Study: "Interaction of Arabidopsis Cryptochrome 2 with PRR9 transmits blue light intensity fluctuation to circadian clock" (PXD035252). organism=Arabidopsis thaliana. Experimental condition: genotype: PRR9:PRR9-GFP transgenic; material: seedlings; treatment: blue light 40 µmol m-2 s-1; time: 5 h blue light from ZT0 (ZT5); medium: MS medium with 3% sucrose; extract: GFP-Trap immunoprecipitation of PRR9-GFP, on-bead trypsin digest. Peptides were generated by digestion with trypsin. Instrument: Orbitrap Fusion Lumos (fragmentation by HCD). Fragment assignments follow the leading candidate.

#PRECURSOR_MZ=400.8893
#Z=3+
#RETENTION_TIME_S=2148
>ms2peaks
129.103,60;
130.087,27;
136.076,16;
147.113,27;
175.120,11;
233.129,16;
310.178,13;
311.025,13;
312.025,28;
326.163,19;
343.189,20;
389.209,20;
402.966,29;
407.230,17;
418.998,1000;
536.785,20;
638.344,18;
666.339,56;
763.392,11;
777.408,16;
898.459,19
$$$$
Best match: unknown
Measured neutral mass: 1199.646 Da